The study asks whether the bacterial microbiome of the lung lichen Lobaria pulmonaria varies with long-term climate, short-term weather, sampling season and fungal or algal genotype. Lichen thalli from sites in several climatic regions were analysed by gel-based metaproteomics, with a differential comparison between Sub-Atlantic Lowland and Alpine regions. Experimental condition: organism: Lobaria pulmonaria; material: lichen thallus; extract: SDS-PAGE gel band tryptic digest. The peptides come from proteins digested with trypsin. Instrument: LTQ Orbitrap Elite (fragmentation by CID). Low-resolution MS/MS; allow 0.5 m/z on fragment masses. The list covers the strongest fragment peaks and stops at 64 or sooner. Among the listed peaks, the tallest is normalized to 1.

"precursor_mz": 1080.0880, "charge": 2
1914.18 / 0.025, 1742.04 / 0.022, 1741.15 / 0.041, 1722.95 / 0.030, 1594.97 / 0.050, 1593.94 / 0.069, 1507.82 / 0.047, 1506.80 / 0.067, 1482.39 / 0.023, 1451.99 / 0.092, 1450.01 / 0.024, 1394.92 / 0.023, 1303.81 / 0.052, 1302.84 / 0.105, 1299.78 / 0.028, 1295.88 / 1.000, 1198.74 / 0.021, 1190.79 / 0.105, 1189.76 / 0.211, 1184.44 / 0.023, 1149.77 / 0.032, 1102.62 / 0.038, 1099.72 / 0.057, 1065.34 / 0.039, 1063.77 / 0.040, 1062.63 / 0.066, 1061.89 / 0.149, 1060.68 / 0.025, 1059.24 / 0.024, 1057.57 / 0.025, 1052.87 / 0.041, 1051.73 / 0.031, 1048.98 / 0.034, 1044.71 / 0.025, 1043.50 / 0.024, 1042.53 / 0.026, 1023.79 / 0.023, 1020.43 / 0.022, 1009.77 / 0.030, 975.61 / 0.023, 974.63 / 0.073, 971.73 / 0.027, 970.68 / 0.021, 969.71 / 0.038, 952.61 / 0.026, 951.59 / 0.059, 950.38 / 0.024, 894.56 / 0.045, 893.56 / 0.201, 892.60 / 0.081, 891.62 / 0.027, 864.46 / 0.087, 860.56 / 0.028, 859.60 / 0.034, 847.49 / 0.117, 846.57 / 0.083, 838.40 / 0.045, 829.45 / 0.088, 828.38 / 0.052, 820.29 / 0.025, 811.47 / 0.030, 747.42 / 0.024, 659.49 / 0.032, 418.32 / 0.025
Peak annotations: 747.42 [b7-H2O], 846.57 [b8-H2O], 847.49 [b8-NH3], 864.46 [b8], 971.73 [y9], 1060.68 [b10], 1198.74 [y12], 1295.88 [y13], 1394.92 [y14], 1451.99 [y15]
ID: ETYNSLGVPVGATVQAIQAIK
Match probability: 0.90
PTMs: none; Molecular formula: C96H159N25O31; Monoisotopic mass: 2158.1634 Da; Bond coverage: 6 of 20; Measured neutral mass: 2158.161 Da; Stretches of unproven order: E1-L6, G11-A12, T13-K21